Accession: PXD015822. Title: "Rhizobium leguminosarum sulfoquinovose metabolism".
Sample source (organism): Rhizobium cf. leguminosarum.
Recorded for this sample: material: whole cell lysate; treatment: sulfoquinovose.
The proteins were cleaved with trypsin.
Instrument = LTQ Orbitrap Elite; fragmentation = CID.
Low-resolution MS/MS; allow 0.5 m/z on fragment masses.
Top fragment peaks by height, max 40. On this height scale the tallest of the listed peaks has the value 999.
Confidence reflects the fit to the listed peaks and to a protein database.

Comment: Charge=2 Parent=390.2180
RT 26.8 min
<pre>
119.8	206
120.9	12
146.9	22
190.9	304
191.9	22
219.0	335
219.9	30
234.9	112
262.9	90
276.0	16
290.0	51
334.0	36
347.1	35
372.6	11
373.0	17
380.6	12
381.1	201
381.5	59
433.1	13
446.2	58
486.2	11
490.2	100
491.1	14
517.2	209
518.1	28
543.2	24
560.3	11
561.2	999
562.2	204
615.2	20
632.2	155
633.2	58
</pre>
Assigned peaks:
y1 +K: 146.9
y4 +TLE: 490.2
y5 +A: 561.2
y6 +A: 632.2
b2 +FA: 219.0
b3 +A: 290.0
b6 +TLE: 633.2
y5-H2O: 543.2
b5-H2O: 486.2
a2: 190.9
precursor-H2O²⁺: 381.1
y4 isotope: 491.1
y5 isotope: 562.2
Potential peptides:
* FAATLEK (high, 98%)
Mods: none
Theoretical neutral mass: 778.4225 Da
Precursor mass error: -1.4 ppm
Backbone bonds with an ion: 4 of 6
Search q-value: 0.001
Neutral mass: 778.421 Da
Stretches of unproven order: T4-E6